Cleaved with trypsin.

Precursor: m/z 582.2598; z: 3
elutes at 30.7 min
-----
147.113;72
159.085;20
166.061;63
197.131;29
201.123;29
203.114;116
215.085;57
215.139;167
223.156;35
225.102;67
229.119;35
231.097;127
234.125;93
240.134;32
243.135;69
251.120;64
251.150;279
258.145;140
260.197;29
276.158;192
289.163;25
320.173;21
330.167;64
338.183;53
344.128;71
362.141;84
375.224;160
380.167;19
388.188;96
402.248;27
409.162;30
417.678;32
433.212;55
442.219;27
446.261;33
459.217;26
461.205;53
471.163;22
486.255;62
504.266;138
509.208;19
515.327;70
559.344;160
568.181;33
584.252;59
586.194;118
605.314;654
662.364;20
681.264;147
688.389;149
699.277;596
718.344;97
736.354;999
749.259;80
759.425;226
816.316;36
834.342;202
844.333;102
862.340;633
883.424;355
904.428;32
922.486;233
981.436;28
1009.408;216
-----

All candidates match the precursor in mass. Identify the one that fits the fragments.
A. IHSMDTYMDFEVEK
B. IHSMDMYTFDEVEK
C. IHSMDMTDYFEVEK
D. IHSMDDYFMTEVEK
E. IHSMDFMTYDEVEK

D = IHSMDDYFMTEVEK.

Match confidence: secure
Peak labels:
m/z 147.113: y1
m/z 276.158: y2
m/z 375.224: y3
m/z 504.266: y4
m/z 605.314: y5
m/z 736.354: y6
m/z 883.424: y7
m/z 442.219: y7++
m/z 251.150: b2
m/z 338.183: b3
m/z 584.252: b5
m/z 699.277: b6
m/z 862.340: b7
m/z 1009.408: b8
m/z 258.145: y2-H2O
m/z 486.255: y4-H2O
m/z 718.344: y6-H2O
m/z 433.212: y7-H2O++
m/z 320.173: b3-H2O
m/z 681.264: b6-H2O
m/z 844.333: b7-H2O
m/z 223.156: a2
m/z 834.342: a7
m/z 201.123: internal EV-CO
m/z 229.119: internal EV
m/z 231.097: internal TE
m/z 330.167: internal TEV
m/z 344.128: internal MTE-H2O
m/z 362.141: internal MTE
m/z 380.167: internal FMT
m/z 461.205: internal MTEV
m/z 471.163: internal HSMD
m/z 509.208: internal FMTE